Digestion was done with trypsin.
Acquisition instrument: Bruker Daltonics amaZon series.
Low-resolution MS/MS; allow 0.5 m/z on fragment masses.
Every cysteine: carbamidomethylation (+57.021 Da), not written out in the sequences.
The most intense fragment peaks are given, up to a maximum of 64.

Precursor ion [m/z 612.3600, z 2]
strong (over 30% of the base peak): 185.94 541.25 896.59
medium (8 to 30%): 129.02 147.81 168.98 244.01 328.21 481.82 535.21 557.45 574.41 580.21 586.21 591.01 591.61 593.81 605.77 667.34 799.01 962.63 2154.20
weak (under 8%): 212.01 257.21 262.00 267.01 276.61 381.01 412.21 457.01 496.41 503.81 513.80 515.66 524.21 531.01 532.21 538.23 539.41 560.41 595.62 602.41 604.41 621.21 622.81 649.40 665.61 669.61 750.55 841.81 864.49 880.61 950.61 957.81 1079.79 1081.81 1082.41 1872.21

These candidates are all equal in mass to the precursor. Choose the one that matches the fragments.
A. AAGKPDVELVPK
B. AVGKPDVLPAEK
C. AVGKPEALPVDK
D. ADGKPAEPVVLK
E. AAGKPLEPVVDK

E; AAGKPLEPVVDK.

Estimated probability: 99%
Peak identities:
129.02 y1-H2O+
244.01 y2-H2O+
262.00 y2+
328.21 b4+
481.82 b10++
503.81 y9-H2O++
538.23 b6+
541.25 y10++
557.45 y5+
649.40 b7-H2O+
667.34 b7+
896.59 y8+
962.63 b10+
1081.81 y10+